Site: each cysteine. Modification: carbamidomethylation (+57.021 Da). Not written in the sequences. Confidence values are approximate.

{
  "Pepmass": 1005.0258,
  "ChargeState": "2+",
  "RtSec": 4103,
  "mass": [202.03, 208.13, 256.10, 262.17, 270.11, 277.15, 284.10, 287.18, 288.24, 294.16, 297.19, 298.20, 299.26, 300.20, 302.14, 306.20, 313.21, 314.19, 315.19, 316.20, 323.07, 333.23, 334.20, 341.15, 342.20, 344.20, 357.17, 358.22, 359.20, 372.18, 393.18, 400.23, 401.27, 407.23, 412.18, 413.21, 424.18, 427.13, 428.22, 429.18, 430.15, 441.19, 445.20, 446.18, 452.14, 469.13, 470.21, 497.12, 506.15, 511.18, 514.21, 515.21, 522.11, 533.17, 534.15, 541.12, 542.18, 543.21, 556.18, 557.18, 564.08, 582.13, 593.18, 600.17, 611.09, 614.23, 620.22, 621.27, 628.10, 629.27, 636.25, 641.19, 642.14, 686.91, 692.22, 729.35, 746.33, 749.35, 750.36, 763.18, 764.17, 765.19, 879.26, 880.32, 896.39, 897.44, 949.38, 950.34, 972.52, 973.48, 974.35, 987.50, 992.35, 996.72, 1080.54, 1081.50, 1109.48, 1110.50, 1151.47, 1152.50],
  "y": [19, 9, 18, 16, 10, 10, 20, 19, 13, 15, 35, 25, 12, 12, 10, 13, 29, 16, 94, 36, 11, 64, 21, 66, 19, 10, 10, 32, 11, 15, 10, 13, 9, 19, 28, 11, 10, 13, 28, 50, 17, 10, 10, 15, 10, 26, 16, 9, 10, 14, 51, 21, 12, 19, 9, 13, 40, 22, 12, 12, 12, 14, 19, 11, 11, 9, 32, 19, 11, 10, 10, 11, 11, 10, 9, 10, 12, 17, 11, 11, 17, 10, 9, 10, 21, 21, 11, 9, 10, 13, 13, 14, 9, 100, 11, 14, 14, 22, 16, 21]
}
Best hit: QPYGIVTVAMGEGIADLFK
Confidence in the match: 99%
Chemical formula: C92H145N21O27S | Matched intensity: 16% | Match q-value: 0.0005 | From protein: Protein YloV (yloV, O34751) | Protein's organism: Bacillus subtilis
Marked peaks: 208.13 b2-H2O | 294.16 y2 | 372.18 b3-NH3 | 407.23 y3 | 428.22 b4-H2O | 429.18 b4-NH3 | 430.15 b4-NH3 13C | 446.18 b4 | 522.11 y4 | 542.18 b5-NH3 | 593.18 y5 | 641.19 b6-NH3 | 949.38 y9 | 1080.54 y10 | 1151.47 y11

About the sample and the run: The analysed material came from Bacillus subtilis subsp. subtilis NCIB 3610 = ATCC 6051 = DSM 10. Proteolysis: trypsin. Spectra were acquired by HCD fragmentation. Expect fragment mass errors of up to 0.5 m/z.